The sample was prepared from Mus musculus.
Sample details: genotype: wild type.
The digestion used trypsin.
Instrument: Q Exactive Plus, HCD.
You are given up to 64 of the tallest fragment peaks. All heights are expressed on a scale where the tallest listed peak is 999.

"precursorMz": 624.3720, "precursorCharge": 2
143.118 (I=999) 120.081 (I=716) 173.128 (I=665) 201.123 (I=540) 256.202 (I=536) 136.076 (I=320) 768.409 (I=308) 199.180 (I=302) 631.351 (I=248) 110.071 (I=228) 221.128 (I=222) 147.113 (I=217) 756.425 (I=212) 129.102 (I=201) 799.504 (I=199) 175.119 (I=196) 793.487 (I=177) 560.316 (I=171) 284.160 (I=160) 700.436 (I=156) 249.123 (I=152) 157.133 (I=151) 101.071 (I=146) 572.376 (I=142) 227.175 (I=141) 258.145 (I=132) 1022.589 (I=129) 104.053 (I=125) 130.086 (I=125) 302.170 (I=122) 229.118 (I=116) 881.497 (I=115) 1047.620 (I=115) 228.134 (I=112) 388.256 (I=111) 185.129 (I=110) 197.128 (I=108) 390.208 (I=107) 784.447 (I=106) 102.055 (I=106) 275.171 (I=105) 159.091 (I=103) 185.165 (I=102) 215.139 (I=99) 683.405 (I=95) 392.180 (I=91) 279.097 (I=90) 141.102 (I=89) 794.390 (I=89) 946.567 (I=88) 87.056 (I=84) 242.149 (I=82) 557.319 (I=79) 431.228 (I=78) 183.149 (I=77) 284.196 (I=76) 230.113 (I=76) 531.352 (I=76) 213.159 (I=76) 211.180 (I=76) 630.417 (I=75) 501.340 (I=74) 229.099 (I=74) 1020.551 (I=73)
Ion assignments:
y1+ +K 147.11
y2+ +Q 275.17
y3+ +I 388.26
y4+ +L 501.34
y5+ +A 572.38
y6+ +Q 700.44
y7+ +V 799.50
y8+ +F 946.57
y9+ +T 1047.62
b2+ +SL 201.12
b3+ +T 302.17
y1-H2O+ 129.10
y1-NH3+ 130.09
y2-NH3+ 258.15
y6-NH3+ 683.41
b3-H2O+ 284.16
b4-H2O+ 431.23
a2+ 173.13
Imm-Q 101.07
Imm-F 120.08
Proposed peptide: SLTFVQALIQK
Confidence in the match: 0.99
Could also be: n/a
Elemental formula: C58H98N14O16
Monoisotopic mass: 1246.7285 Da
Precursor mass error: +0.7 ppm
Matched intensity: 37%
Species: Mus musculus
Measured neutral mass: 1246.729 Da
Specificity: one end was not made by the enzyme
Order taken from the database: S1-L2